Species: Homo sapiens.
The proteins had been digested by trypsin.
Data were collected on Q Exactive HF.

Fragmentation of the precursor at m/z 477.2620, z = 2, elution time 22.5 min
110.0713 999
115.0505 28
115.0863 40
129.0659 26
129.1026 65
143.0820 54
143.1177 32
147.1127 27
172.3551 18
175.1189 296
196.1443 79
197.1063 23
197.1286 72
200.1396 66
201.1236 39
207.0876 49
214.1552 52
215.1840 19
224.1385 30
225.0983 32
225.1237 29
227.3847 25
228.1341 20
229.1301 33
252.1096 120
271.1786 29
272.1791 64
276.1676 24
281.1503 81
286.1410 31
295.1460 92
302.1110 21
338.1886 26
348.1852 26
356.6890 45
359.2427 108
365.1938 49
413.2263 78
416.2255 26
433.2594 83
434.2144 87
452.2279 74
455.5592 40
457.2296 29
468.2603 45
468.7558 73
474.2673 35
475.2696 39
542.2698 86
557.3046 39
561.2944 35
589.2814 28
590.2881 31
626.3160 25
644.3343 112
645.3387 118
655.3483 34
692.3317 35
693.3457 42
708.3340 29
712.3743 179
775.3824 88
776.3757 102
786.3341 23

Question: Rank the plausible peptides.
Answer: QLGLEHTR, almost certain

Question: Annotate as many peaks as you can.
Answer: 175.1189 y1; 276.1676 y2; 413.2263 y3; 542.2698 y4; 655.3483 y5; 712.3743 y6; 356.6890 y6^2; 224.1385 b2-18; 225.1237 b2-17; 214.1552 a2; 271.1786 a3; 468.2603 parent-18^2; 468.7558 parent-17^2; 110.0713 immonium H

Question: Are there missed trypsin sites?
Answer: There are none.

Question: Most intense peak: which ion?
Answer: The ion at m/z 110.0713 is immonium H, corresponding to the immonium ion of histidine.

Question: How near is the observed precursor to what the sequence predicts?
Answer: Calculated m/z: 477.2618; error: +0.4 ppm.